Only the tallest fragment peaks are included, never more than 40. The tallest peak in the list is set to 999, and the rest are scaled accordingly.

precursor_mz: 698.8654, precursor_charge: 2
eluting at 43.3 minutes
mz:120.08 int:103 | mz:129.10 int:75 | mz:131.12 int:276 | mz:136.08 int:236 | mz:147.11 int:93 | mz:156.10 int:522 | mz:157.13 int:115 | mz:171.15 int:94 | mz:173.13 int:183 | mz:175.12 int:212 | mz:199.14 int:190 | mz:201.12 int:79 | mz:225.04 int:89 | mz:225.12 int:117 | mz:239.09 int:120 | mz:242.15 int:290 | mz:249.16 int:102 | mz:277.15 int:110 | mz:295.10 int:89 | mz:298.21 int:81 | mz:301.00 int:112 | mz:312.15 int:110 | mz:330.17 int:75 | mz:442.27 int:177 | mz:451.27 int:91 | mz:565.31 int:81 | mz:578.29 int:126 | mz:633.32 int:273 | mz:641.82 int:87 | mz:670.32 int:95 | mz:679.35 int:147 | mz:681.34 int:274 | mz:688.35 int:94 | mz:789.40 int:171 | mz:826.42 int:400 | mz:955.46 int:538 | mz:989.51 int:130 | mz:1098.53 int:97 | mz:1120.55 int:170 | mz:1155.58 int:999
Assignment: LQK[Lactyl]EFNNYIR (prob. 90%)
PTMs: lactylation on K3; Molecular formula: C63H97N17O19; Theoretical neutral mass: 1395.7147 Da; Error: +1.1 ppm; Share of listed intensity explained: 56%; Measured neutral mass: 1395.716 Da
Interpreted peaks: 175.12 -> y1+ | 451.27 -> y3+ | 565.31 -> y4+ | 679.35 -> y5+ | 826.42 -> y6+ | 955.46 -> y7+ | 1155.58 -> y8+ | 578.29 -> y8++ | 242.15 -> b2+ | 442.27 -> b3+ | 633.32 -> y9-H2O++ | 225.12 -> b2-NH3+ | 249.16 -> internal YI-CO | 277.15 -> internal YI | 312.15 -> internal K[Lactyl]E-H2O | 330.17 -> internal K[Lactyl]E | 120.08 -> immonium F | 136.08 -> immonium Y

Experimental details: Material from Frankliniella sp. BIOUG14947-G11 was analysed. The sample: material: whole insect; extract: anti-lactyllysine immunoaffinity enrichment. Digestion: trypsin. Instrument: Q Exactive HF (fragmentation by HCD).